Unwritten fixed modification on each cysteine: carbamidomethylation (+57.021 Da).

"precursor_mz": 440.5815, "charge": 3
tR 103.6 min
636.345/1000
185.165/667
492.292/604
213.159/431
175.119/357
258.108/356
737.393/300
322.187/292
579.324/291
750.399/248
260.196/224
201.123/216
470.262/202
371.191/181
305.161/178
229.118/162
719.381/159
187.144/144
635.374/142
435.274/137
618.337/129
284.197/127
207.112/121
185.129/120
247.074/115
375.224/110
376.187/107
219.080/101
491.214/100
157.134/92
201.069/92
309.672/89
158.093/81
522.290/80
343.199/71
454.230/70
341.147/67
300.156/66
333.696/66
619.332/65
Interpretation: VLAADLTGSGLFR
Estimated confidence: secure, 99%
Modifications: none
Error: -1.4 ppm
Matched intensity: 76%
Bonds covered: 10 of 12
Taxon: Ruegeria pomeroyi
Residues the ladder does not order: V1-L2, A4-D5
Annotation: 175.119 [y1], 322.187 [y2], 435.274 [y3], 492.292 [y4], 579.324 [y5], 636.345 [y6], 737.393 [y7], 213.159 [b2], 284.197 [b3], 470.262 [b5], 158.093 [y1-NH3], 305.161 [y2-NH3], 618.337 [y6-H2O], 309.672 [y6-H2O^2], 719.381 [y7-H2O], 185.165 [a2], 157.134 [internal LA-CO], 185.129 [internal LA], 201.123 [internal DL-CO], 229.118 [internal DL], 258.108 [internal AAD], 300.156 [internal ADL], 371.191 [internal LAAD]
Looks chimeric with: MDLFDLK, charge 2, m/z 441.22; its peaks: 247.074 [b2], 260.196 [y2], 375.224 [y3], 522.290 [y4], 635.374 [y5], 750.399 [y6]

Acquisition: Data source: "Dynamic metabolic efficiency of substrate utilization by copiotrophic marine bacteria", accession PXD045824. The study covers Alteromonas macleodii and Ruegeria pomeroyi DSS-3. Conditions of this sample: strain: DSS-3; material: cells; medium: acetate. The proteins underwent trypsin digestion. Instrument: Orbitrap Fusion.